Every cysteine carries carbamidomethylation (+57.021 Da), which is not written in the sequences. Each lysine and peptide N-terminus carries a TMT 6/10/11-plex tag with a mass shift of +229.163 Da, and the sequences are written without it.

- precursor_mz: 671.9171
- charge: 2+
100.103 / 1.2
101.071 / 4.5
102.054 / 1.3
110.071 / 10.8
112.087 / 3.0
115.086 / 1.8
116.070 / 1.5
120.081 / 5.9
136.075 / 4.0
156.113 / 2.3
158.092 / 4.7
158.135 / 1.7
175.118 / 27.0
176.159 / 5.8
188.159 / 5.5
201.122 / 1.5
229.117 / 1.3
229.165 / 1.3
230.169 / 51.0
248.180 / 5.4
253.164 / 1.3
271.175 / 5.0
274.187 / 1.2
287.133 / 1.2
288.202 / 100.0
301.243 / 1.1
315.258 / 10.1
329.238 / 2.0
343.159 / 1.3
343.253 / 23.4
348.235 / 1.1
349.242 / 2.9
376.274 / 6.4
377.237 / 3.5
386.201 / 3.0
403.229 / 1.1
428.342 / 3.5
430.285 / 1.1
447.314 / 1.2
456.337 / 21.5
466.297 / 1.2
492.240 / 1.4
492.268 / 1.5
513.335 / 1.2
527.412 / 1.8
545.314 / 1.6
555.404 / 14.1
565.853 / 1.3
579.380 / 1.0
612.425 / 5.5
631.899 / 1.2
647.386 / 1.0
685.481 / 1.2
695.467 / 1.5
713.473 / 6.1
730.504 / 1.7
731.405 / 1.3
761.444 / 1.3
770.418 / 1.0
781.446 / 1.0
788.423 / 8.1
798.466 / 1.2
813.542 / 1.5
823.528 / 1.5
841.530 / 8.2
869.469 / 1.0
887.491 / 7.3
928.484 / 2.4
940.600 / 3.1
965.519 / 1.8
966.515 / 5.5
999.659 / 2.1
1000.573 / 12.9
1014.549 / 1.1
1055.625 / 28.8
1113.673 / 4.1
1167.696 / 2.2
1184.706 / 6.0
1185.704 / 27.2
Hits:
#1 LLVGTQVDLR - 99%
Elemental formula: C57[13C]4H108N15[15N]O17 | Monoisotopic mass: 1341.8183 Da | Precursor mass error: +1.0 ppm | Backbone bonds with an ion: 9 of 9 | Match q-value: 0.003 | Specificity: one end was not made by the enzyme
Fragment assignments: {"175.12": "y(1)+", "288.20": "y(2)+", "403.23": "y(3)+", "731.41": "y(6)+", "788.42": "y(7)+", "887.49": "y(8)+", "1000.57": "y(9)+", "343.25": "b(1)+", "456.34": "b(2)+", "555.40": "b(3)+", "612.43": "b(4)+", "713.47": "b(5)+", "841.53": "b(6)+", "940.60": "b(7)+", "1055.63": "b(8)+", "158.09": "y(1)-NH3+", "271.18": "y(2)-NH3+", "386.20": "y(3)-NH3+", "770.42": "y(7)-H2O+", "695.47": "b(5)-H2O+", "823.53": "b(6)-H2O+", "315.26": "a(1)+", "428.34": "a(2)+", "527.41": "a(3)+", "685.48": "a(5)+", "813.54": "a(6)+", "201.12": "int. DL-CO", "229.12": "int. DL", "287.13": "int. GTQ", "343.16": "int. QVD", "101.07": "imm Q", "112.09": "imm R-NH3", "230.17": "tag ion"}

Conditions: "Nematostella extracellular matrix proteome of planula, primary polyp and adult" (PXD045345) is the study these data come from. Sample source (organism): Nematostella vectensis. Sample details: material: decellularized mesoglea (extracellular matrix). Digestion was done with trypsin. The instrument used was Q Exactive.